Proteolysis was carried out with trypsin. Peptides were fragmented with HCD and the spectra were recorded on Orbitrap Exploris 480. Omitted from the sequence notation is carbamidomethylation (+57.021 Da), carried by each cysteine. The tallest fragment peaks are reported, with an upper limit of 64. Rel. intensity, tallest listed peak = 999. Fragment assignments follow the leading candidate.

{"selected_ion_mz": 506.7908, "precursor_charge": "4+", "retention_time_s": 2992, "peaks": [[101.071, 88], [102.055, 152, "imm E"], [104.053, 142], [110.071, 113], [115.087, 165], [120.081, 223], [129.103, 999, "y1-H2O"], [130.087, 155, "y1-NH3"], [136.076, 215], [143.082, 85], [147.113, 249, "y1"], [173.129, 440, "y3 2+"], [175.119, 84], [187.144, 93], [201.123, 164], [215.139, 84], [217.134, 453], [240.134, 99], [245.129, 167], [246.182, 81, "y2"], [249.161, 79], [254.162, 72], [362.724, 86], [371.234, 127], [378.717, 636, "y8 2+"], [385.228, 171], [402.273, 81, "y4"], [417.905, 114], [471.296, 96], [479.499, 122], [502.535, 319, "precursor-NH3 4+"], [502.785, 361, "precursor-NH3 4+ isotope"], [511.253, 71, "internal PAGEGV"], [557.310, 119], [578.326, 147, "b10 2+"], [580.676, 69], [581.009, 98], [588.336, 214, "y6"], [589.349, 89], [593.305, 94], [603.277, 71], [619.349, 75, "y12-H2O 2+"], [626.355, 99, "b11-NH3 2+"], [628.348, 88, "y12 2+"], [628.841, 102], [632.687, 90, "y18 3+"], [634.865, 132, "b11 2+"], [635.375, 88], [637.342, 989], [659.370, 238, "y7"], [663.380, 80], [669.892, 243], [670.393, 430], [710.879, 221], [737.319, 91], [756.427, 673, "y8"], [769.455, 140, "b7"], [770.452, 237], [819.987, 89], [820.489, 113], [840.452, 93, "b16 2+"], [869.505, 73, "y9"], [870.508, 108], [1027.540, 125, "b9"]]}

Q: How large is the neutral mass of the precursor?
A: 2023.134 Da, which is the difference m/z − 1.00728 multiplied by 4.

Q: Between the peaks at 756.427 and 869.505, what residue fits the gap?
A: With a residue mass of 113.084, leucine or isoleucine (L/I) matches the gap of 113.078.

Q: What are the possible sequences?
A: KGLKDNIEEKLPAGEGVVK (prob. 99%)

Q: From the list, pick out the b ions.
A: b7, b9, b10, b11 and b16.

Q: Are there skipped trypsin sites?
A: 3, after K1, K4 and K10.

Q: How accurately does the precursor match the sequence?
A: +1.4 ppm, based on a calculated m/z of 506.7901.

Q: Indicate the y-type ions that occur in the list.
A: y1, y2, y3, y4, y6, y7, y8, y9, y12 and y18.